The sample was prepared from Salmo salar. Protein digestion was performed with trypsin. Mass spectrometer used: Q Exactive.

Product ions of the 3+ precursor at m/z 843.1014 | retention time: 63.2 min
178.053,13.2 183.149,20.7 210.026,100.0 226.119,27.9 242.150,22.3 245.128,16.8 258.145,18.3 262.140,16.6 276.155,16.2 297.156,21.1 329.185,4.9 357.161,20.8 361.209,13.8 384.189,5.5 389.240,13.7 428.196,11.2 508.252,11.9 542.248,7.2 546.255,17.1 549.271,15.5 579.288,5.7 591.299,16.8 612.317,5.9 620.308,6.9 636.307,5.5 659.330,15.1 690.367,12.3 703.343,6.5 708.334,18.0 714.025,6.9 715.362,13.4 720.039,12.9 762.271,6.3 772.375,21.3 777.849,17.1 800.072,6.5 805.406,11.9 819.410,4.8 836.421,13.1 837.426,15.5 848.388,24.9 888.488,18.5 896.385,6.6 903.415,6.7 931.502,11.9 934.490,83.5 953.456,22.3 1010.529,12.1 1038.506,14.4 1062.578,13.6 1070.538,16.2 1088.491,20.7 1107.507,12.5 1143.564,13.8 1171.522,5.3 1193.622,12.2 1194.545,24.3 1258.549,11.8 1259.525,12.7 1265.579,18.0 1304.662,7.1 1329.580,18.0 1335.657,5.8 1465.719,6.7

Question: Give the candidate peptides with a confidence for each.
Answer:
1. IQEHAEKIQEQMKPFVSDIEK (near certain)

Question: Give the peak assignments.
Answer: 934.490 (y_8) | 242.150 (b_2) | 258.145 (y_2-18) | 708.334 (b_6) | 546.255 (int PFVSD) | 591.299 (y_5) | 1070.538 (y_18-17^2) | 276.155 (y_2) | 837.426 (y_7) | 659.330 (b_11-17^2) | 1143.564 (y_19^2) | 389.240 (y_3) | 1062.578 (y_9) | 836.421 (b_7) | 690.367 (y_6) | 1193.622 (y_10) | 1010.529 (y_17^2) | 508.252 (b_4) | 805.406 (y_20^3) | 931.502 (b_8-18) | 1304.662 (y_11-17) | 1465.719 (b_12) | 579.288 (b_5) | 329.185 (int AEK)